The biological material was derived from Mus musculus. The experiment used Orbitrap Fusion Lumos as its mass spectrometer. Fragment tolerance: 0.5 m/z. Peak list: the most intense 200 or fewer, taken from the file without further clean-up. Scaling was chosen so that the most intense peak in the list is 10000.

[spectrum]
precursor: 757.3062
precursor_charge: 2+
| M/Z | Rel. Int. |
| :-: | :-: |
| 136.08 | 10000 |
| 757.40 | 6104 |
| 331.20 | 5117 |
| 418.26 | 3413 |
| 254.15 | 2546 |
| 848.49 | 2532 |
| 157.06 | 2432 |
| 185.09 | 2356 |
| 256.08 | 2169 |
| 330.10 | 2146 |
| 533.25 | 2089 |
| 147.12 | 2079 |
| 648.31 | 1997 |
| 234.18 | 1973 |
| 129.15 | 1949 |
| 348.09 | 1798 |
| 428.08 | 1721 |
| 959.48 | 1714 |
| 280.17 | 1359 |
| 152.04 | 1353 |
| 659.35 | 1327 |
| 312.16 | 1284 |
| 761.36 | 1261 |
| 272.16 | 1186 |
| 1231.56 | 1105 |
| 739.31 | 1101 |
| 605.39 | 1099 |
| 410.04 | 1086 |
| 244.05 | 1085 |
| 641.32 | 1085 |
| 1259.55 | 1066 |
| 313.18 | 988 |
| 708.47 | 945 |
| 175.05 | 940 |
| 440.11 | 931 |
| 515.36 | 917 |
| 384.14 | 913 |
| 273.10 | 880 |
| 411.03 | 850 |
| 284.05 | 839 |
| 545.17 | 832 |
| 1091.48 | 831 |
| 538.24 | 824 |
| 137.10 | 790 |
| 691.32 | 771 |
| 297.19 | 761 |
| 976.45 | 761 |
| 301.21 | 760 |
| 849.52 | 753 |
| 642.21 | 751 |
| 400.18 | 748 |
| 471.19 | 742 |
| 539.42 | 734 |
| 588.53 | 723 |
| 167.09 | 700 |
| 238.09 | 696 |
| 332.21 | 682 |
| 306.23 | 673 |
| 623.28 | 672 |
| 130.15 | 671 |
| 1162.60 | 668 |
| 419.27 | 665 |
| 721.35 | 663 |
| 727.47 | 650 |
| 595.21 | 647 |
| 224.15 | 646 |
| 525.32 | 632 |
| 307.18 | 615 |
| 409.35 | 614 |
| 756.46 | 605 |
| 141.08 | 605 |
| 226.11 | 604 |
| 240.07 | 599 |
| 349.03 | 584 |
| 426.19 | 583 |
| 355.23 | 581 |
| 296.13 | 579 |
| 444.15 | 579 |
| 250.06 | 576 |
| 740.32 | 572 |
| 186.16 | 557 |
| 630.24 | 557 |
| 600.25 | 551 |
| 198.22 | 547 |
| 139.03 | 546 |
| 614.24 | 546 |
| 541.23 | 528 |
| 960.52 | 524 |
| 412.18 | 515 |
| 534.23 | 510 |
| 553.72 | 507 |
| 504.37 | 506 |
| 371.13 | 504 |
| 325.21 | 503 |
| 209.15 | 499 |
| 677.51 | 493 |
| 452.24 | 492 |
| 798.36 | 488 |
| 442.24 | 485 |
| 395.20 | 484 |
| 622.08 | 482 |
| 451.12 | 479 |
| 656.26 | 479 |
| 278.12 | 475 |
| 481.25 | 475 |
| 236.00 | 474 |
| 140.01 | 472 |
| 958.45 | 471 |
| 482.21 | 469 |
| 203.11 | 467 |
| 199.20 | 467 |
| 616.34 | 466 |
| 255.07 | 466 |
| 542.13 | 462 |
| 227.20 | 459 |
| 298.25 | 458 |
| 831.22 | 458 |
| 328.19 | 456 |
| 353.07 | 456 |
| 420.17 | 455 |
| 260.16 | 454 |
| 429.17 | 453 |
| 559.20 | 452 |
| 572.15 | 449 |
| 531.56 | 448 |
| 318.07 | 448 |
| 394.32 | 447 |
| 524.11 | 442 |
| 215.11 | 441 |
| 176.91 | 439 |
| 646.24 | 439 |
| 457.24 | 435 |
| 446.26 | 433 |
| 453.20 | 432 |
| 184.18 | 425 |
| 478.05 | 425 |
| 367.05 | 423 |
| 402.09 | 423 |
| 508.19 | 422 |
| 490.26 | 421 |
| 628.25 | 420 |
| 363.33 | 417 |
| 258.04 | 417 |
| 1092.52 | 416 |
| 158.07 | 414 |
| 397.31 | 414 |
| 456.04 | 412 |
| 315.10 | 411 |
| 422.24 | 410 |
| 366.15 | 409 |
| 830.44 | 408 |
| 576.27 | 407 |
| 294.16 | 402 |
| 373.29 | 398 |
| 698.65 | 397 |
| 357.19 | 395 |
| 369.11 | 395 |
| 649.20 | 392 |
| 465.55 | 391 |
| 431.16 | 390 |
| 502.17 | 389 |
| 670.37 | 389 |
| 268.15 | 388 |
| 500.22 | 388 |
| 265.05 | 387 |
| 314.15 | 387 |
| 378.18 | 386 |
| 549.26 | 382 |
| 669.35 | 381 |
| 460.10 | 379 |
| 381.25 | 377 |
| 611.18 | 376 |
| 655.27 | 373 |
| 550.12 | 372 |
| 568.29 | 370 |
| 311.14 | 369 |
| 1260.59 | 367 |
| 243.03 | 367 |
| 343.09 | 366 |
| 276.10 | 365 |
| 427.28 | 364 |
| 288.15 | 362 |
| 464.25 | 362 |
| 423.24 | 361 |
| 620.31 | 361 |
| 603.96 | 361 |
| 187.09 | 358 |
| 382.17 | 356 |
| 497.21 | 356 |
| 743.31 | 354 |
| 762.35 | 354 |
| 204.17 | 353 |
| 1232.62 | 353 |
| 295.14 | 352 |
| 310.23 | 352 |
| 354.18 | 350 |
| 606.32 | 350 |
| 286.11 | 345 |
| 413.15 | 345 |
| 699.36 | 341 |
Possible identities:
* SPS[Phospho]ADQSLDDSPSK, probability 80%
* S[Phospho]PSADQSLDDSPSK, probability 20%
The doubt is over which residue is modified.
Source protein: Potassium voltage-gated channel subfamily KQT member 2 (Kcnq2, Q9Z351); Position in protein: 438-451; Observed mass: 1512.598 Da
Interpreted peaks (top candidate):
y1-H2O 129.15
y1 147.12
a2 157.06
b2-H2O 167.09
b2 185.09
y2 234.18
b3-H3PO4 254.15
b4-H3PO4 325.21
y3 331.20
y4 418.26
y4 13C 419.27
b5-H3PO4 440.11
y5 533.25
y5 13C 534.23
b5 538.24
b6-H3PO4 568.29
y6 648.31
b7-H3PO4 655.27
precursor-H3PO4 2+ 708.47
y7 761.36
y7 13C 762.35
y8-H2O 830.44
y8 848.49
y8 13C 849.52
y9-H2O 958.45
y9-NH3 959.48
y9-NH3 13C 960.52
y9 976.45
y10 1091.48
y10 13C 1092.52
y12-H3PO4 1231.56
y12-H3PO4 13C 1232.62